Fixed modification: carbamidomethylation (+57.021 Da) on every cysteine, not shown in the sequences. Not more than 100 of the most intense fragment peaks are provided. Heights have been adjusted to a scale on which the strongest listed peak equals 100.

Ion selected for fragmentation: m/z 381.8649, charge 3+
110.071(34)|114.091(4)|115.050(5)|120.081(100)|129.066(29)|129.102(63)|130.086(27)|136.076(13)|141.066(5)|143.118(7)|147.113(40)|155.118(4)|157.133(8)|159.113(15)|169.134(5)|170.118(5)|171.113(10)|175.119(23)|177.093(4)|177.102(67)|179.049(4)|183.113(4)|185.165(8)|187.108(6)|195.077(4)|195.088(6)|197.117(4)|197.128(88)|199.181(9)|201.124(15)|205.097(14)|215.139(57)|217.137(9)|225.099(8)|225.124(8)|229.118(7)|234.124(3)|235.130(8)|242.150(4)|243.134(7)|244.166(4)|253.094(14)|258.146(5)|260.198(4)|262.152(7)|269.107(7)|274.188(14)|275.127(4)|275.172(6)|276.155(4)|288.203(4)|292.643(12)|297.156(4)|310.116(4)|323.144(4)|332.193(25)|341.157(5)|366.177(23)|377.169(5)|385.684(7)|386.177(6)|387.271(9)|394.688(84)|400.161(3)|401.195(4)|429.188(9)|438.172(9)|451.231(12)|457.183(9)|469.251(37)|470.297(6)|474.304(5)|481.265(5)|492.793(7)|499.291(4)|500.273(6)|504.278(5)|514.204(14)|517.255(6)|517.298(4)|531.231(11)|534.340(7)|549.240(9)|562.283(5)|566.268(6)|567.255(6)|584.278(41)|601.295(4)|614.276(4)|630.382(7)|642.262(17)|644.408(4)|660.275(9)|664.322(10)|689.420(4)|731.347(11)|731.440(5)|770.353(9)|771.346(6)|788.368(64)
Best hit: EIIGFDHGQK, probability 0.99
Mods: none; Calculated monoisotopic mass: 1142.5720 Da; Matched intensity: 62%; Bond coverage: 8 of 9; Precursor neutral mass: 1142.573 Da; Order not shown by the fragments: E1-I2
Interpreted peaks: 147.113 y1, 275.172 y2, 332.193 y3, 469.251 y4, 235.130 y4++, 584.278 y5, 292.643 y5++, 731.347 y6, 366.177 y6++, 788.368 y7, 394.688 y7++, 451.231 y8++, 243.134 b2, 129.102 y1-H2O, 130.086 y1-NH3, 258.146 y2-NH3, 566.268 y5-H2O, 567.255 y5-NH3, 770.353 y7-H2O, 771.346 y7-NH3, 385.684 y7-H2O++, 386.177 y7-NH3++, 225.124 b2-H2O, 215.139 a2, 143.118 int. IG-CO, 171.113 int. IG, 177.102 int. GF-CO, 195.088 int. HG, 205.097 int. GF, 225.099 int. DH-CO, 253.094 int. DH, 310.116 int. DHG, 323.144 int. HGQ, 400.161 int. FDH, 438.172 int. DHGQ, 457.183 int. GFDH, 110.071 immonium H, 120.081 immonium F

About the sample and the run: Digestion was done with trypsin. Spectra from Orbitrap Exploris 480, fragmentation method HCD.